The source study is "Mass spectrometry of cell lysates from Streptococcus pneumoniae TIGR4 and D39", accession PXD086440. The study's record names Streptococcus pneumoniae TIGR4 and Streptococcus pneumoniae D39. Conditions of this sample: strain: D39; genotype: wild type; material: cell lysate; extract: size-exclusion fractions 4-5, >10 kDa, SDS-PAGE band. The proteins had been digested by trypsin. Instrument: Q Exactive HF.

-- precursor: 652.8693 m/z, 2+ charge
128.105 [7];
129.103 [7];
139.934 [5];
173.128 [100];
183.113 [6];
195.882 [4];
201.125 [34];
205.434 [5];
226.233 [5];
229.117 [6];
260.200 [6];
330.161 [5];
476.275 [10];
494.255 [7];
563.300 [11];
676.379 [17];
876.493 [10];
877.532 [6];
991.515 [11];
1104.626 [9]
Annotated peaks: 260.200 y2, 476.275 y4, 563.300 y5, 676.379 y6, 876.493 y8, 991.515 y9, 1104.626 y10, 201.125 b2, 129.103 y1-H2O, 183.113 b2-H2O, 173.128 a2, 229.117 int(LD)
Proposed peptide: TVLDTVLSSELK
Chance of being right: 0.99
Modified residues: none
Formula: C57H101N13O21
Calculated monoisotopic mass: 1303.7235 Da
Organism: Streptococcus pneumoniae
Precursor neutral mass: 1303.724 Da
Order not shown by the fragments: T1-V2, T5-V6, S9-E10, L11-K12